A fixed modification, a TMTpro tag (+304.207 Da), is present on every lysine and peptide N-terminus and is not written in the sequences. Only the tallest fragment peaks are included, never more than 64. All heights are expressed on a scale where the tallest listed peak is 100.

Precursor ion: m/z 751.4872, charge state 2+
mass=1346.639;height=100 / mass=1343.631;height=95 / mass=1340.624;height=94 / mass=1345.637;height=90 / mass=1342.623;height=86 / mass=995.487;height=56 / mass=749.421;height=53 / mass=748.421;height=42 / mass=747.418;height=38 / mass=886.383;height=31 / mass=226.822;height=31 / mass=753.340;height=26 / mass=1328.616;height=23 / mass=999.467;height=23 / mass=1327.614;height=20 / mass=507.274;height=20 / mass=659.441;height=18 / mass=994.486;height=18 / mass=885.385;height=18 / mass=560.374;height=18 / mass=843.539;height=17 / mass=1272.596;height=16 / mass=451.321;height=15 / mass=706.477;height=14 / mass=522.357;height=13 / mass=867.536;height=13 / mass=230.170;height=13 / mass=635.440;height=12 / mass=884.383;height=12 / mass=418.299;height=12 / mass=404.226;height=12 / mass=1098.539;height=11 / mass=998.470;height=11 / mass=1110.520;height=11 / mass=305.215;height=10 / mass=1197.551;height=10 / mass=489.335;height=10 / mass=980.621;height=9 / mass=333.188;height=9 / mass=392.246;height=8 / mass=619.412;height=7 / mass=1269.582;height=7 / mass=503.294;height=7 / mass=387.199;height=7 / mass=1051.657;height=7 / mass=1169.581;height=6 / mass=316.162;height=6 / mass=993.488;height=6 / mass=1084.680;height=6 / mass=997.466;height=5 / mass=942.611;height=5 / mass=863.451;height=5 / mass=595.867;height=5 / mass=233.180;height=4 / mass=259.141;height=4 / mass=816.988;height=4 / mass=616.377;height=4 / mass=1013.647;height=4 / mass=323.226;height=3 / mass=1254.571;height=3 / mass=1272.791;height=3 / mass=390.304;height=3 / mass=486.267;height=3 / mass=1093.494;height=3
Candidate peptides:
* LAAVHALAK (fairly confident, 90%)
PTMs: only the fixed ones | Molecular formula: C57[13C]14H122N14[15N]4O16 | Precursor mass error: -2.6 ppm | Bond coverage: 8 of 8 | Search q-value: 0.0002 | Stretches of unproven order: none
Peaks accounted for: {"b4": 659.441, "b3": 560.374, "y5": 843.539, "y1": 451.321, "y4": 706.477, "y2": 522.357, "b6": 867.536, "y3": 635.440, "b1": 418.299, "tag ion": 305.215, "b2": 489.335, "b7": 980.621, "b8": 1051.657, "y8": 1084.680, "y6": 942.611, "y7": 1013.647, "a1": 390.304}
Probable co-eluting peptide: SDMDMIVAGTR, 2+, precursor 750.38. Ions: y3 333.188, y4 404.226, y5 503.294, b2 507.274, y6 616.377, y7 747.418, b4 753.340, b5 884.383, y9 993.488, b6 997.466

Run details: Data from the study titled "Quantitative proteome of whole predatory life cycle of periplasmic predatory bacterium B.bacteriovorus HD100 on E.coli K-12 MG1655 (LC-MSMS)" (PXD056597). The sample was prepared from Bdellovibrio bacteriovorus HD100. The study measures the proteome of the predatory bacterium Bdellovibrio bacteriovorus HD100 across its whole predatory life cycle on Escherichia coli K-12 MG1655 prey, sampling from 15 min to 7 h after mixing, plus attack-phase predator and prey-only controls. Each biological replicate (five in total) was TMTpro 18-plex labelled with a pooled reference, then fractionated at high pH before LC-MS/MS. Recorded for this sample: strain: HD100 and K-12 MG1655; material: cell pellet; genotype: wild type; medium: Ca/HEPES buffer. Peptides were generated by digestion with trypsin. Spectra were acquired on Orbitrap Fusion Lumos.